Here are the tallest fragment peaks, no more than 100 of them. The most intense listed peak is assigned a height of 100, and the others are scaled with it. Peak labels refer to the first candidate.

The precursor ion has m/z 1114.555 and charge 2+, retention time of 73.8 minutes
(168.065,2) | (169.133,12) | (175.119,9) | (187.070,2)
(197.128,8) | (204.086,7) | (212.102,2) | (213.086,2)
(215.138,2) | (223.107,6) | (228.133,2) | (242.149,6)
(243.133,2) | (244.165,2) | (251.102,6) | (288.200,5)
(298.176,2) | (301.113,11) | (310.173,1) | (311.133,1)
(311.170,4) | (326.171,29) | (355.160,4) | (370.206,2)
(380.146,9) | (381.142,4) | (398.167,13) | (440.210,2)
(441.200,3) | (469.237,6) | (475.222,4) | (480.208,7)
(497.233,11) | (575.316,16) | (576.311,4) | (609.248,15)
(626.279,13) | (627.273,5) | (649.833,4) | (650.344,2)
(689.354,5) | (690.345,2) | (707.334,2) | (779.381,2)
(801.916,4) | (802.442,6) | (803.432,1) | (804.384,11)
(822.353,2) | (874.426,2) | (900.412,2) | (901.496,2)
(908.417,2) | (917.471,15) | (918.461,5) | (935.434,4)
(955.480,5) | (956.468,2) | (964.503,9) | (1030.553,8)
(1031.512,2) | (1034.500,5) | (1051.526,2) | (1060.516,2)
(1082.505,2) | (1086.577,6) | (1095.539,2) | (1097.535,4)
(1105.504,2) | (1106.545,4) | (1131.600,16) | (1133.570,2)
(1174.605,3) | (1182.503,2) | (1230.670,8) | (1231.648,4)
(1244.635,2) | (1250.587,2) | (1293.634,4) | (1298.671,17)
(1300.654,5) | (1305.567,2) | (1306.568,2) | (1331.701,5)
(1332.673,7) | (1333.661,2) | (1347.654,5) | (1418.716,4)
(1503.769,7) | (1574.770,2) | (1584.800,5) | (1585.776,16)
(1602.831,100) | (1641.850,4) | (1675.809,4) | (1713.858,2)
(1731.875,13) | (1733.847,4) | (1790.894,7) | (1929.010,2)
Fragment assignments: {"y1 +R": 175.119, "y2 +L": 288.200, "y5 +GTE": 575.316, "y6 +D": 690.345, "y7 +N": 804.384, "y8 +I": 917.471, "y9 +I": 1030.553, "y10 +T": 1131.600, "y11 +V": 1230.670, "y15": 1602.831, "y15(2+)": 801.916, "y16 +E": 1731.875, "y18(2+) +PV": 964.503, "b2 +DA": 187.070, "b3 +N": 301.113, "b4 +P": 398.167, "b5 +V": 497.233, "b6 +E": 626.279, "y16-18": 1713.858, "b4-17": 381.142, "b5-17": 480.208, "b6-17": 609.248, "b13-18": 1293.634, "a5": 469.237, "internal PV-28": 169.133, "internal PV": 197.128, "internal NP": 212.102, "internal TI": 215.138, "internal IN": 228.133, "internal EL": 243.133, "internal NPV": 311.170, "internal PVE": 326.171}
Peptide matches:
1. DANPVEPSSTVTIINDGTELR	confident
Modified residues: none
Chemical formula: C93H154N26O37
Calculated monoisotopic mass: 2227.0968 Da
Intensity explained: 58%
Backbone bonds with an ion: 14 of 20
Order not shown by the fragments: D1-A2, P7-T10, G17-E19

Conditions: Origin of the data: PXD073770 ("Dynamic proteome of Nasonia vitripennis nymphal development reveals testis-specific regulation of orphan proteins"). Source species: Nasonia vitripennis. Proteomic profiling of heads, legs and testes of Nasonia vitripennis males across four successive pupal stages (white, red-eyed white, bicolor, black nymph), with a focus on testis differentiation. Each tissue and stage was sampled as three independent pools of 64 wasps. The protease used was trypsin. Data acquired on Q Exactive HF.